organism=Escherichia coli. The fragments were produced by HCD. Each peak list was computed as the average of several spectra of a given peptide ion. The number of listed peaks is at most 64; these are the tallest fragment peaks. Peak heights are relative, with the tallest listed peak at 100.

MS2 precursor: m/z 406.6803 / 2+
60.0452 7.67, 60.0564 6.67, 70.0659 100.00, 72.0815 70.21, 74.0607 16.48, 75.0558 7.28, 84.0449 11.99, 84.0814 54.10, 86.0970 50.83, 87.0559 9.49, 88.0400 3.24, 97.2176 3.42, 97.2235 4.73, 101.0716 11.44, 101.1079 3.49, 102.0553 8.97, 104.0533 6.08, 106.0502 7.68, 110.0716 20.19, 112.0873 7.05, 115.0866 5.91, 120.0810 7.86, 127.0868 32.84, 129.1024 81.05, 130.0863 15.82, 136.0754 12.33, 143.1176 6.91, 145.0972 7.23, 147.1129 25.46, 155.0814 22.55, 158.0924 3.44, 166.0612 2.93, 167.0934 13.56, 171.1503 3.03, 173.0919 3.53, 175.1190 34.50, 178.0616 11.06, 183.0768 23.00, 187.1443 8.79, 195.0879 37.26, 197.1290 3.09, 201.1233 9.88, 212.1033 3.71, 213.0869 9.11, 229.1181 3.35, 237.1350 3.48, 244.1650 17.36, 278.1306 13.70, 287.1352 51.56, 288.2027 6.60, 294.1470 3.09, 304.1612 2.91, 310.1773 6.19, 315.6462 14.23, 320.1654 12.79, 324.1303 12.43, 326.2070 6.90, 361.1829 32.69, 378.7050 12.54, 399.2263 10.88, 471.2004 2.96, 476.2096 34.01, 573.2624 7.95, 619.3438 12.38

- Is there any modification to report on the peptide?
  Yes, the peptide bears cyclisation to pyroglutamate on Q1.

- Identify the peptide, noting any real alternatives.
  Q[Gln->pyro-Glu]AGPDGER - 0.99

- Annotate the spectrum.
  175.1190 is y1, 304.1612 is y2, 361.1829 is y3, 476.2096 is y4, 573.2624 is y5, 287.1352 is y5(2+), 315.6462 is y6(2+), 183.0768 is b2, 158.0924 is y1-NH3, 278.1306 is y5-H2O(2+), 84.0449 is a1, 155.0814 is a2, 212.1033 is a3, 70.0659 is Imm-P, 88.0400 is Imm-D, 102.0553 is Imm-E, 112.0873 is Imm-R-NH3

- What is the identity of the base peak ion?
  m/z: 70.0659 | Ion: Imm-P | Description: the immonium ion of proline

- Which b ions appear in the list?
  b2.